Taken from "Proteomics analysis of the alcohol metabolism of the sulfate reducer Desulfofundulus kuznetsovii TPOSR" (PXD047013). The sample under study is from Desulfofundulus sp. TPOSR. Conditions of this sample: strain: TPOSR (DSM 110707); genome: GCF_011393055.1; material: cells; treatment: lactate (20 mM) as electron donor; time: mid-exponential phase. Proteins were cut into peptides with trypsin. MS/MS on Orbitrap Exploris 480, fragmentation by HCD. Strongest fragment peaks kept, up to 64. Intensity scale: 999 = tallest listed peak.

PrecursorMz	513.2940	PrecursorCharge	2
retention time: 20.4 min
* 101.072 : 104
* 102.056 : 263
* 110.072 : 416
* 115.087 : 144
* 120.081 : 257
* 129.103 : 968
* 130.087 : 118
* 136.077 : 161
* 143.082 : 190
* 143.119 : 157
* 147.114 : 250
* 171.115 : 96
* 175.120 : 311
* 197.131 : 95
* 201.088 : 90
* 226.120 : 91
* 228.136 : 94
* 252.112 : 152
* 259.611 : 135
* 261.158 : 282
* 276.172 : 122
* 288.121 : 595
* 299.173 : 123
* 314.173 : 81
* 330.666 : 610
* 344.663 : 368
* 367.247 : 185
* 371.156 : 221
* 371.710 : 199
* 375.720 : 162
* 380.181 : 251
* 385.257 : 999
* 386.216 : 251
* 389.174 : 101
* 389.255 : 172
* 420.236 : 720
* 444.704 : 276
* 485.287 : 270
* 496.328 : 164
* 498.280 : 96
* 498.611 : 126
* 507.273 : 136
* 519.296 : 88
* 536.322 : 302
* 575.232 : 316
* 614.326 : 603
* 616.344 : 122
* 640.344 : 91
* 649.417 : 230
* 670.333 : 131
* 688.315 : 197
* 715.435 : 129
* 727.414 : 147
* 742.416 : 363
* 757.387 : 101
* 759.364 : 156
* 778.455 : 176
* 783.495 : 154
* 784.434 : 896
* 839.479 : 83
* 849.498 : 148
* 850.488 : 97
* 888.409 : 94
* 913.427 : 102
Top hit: AAVGIEVPNR
Conf.: almost certain
PTMs: none | Precursor error: +6.7 ppm | Intensity explained: 21% | Backbone bonds with an ion: 7 of 9 | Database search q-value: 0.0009
Fragment annotation:
175.120: y1
386.216: y3
485.287: y4
614.326: y5
727.414: y6
784.434: y7
143.082: b2
299.173: b4
115.087: a2
102.056: imm. E